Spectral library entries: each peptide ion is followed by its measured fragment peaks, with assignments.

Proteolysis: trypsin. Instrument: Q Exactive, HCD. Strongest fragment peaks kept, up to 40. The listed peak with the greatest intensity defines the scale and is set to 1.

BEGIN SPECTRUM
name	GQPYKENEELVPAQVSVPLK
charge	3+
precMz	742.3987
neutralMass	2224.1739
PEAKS
938.566  1.000 = y9
357.249  0.691 = y3
297.156  0.599 = PAQ internal
564.314  0.342
186.087  0.324 = b2
396.224  0.296 = VPAQ internal
890.386  0.278
465.246  0.253
1003.472  0.246
169.061  0.239 = b2-NH3
469.787  0.234 = y9^2
1075.466  0.199 = b9
147.113  0.193 = y1
129.102  0.188 = y1-H2O
141.102  0.176 = PA-CO internal
169.097  0.172 = PA internal
1102.543  0.168
642.419  0.155 = y6
543.351  0.147 = y5
841.514  0.135 = y8
250.118  0.135
136.076  0.133 = Imm-Y
1188.552  0.131 = b10
770.476  0.126 = y7
129.066  0.123
152.034  0.118
483.257  0.115 = PAQVS internal
389.219  0.105 = PYK internal
130.086  0.102 = y1-NH3
582.326  0.099 = PAQVSV internal
183.149  0.097 = PL-CO internal
233.128  0.097
456.317  0.094 = y4
1037.636  0.079 = y10
368.231  0.078
260.197  0.072 = y2
761.349  0.072 = PYKENE internal
211.143  0.071 = PL internal
445.699  0.068
159.091  0.065
END SPECTRUM
Confidence: 99%

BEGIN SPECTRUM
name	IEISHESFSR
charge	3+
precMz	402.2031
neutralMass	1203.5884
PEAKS
120.081  1.000 = Imm-F
225.043  0.822
215.139  0.684 = a2
239.095  0.657
625.294  0.643 = y5
187.144  0.641
136.076  0.606
129.102  0.593
295.104  0.539
175.119  0.470 = y1
147.113  0.403
496.252  0.398 = y4
299.062  0.330
183.056  0.320
360.202  0.306
381.679  0.292 = y6^2
221.085  0.286
171.076  0.282
202.108  0.276
207.113  0.273
130.086  0.244
167.056  0.227
849.388  0.218 = y7
225.098  0.208
197.129  0.199
589.320  0.185
260.197  0.178
173.129  0.175
571.287  0.173
425.195  0.173 = y7^2
313.116  0.161
149.045  0.159
658.387  0.157
627.340  0.145
129.066  0.145
158.092  0.139 = y1-NH3
219.081  0.139
330.129  0.126
243.134  0.125 = b2
201.123  0.124
END SPECTRUM
Confidence: 99%

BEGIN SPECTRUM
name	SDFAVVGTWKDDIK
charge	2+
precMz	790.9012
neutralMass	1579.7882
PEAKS
120.081  1.000 = Imm-F
350.135  0.674 = b3
421.172  0.530 = b4
136.076  0.475
962.503  0.406 = y8
147.113  0.342 = y1
1061.554  0.339 = y9
235.144  0.298
129.102  0.257 = y1-H2O
260.196  0.238 = y2
130.086  0.180 = y1-NH3
171.149  0.178 = VV-CO internal
520.240  0.177 = b5
345.213  0.163
219.113  0.155 = FA internal
203.066  0.145 = b2
171.113  0.107 = AV internal
619.339  0.107
199.144  0.102 = VV internal
378.169  0.096
143.118  0.096 = AV-CO internal
282.182  0.093
187.144  0.091
802.363  0.089
362.135  0.085
901.448  0.084
944.480  0.084 = y8-H2O
905.466  0.083 = y7
318.179  0.082 = FAV internal
213.404  0.082
334.153  0.081
516.299  0.081
159.092  0.078 = Imm-W
767.093  0.076
201.125  0.076
403.163  0.074 = b4-H2O
153.617  0.073
836.358  0.073
857.439  0.071
714.385  0.070
END SPECTRUM
Confidence: 99%

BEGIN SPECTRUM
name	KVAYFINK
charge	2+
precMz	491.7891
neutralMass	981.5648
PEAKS
129.103  1.000 = y1-H2O
288.203  0.379
120.081  0.357 = Imm-F
175.119  0.279
261.156  0.274 = y2
136.076  0.261 = Imm-Y
147.113  0.202 = y1
755.405  0.189 = y6
382.176  0.173 = AYF internal
215.140  0.173
130.086  0.171 = y1-NH3
183.149  0.161
235.108  0.145
695.381  0.145
178.053  0.118
226.119  0.116
521.308  0.104 = y4
244.130  0.093 = y2-NH3
209.091  0.090
724.449  0.082
374.238  0.082 = y3
207.113  0.081
623.398  0.075
621.303  0.069
197.128  0.068
211.144  0.065 = b2-NH3
854.479  0.063 = y7
524.332  0.062
187.145  0.062
283.144  0.060
181.061  0.060
678.358  0.058
233.165  0.056
143.118  0.055
171.113  0.055
334.175  0.054 = y5-NH3^2
385.256  0.051
158.093  0.050
470.458  0.050
200.175  0.050 = a2
END SPECTRUM
Confidence: 99%

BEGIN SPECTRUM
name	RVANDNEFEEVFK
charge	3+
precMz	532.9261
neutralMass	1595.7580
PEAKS
120.081  1.000 = b2-NH3^2
173.128  0.712
239.095  0.689
225.043  0.513
129.102  0.500 = y1-H2O
865.512  0.421
556.283  0.375 = b5
147.113  0.314 = y1
299.061  0.277
294.181  0.266 = y2
221.084  0.266
201.123  0.245
143.118  0.237
136.076  0.231
167.056  0.227
441.257  0.222 = b4
175.119  0.209
670.329  0.205 = b6
130.086  0.204 = y1-NH3
327.214  0.201 = b3
149.045  0.180
651.336  0.173 = y5
322.054  0.145
798.406  0.143 = y6
256.177  0.116 = b2
277.118  0.115
799.377  0.111 = b7
806.439  0.098
737.414  0.096
359.203  0.092
693.357  0.090
320.161  0.089
233.165  0.088
782.340  0.088 = b7-NH3
259.091  0.086
227.022  0.086
393.249  0.084 = y3
505.231  0.081 = FEEV internal
299.218  0.080 = a3
249.123  0.078
END SPECTRUM
Confidence: 99%